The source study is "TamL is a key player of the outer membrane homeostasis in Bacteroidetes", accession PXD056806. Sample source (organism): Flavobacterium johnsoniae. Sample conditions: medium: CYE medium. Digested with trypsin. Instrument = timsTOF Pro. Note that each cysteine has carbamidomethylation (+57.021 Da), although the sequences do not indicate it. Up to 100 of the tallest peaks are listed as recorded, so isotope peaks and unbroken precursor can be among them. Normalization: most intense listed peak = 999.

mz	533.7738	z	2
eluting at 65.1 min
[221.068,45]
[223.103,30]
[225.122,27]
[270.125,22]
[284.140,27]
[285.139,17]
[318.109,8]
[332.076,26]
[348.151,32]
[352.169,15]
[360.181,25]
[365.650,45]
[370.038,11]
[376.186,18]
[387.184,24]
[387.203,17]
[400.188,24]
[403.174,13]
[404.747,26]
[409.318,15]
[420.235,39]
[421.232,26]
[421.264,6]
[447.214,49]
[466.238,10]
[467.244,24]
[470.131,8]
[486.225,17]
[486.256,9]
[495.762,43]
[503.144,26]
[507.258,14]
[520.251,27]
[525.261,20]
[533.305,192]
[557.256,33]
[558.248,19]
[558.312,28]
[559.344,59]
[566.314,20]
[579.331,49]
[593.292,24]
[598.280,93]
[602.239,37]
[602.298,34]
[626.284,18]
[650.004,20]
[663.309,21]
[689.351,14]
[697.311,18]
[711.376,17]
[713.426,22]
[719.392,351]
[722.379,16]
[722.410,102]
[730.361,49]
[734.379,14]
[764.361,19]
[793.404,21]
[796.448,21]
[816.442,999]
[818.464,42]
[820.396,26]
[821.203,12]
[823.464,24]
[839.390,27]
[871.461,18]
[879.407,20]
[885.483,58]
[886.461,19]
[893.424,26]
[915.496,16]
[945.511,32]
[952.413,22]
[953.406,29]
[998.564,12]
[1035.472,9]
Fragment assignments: 420.235 y3, 719.392 y5, 816.442 y6, 348.151 b3, 525.261 precursor-NH3++, 284.140 int(PW), 557.256 int(PWIC)
Candidates, best first:
#1 SYPWICIK: 50%
#2 another sequence or form: 50%
Observed mass: 1065.533 Da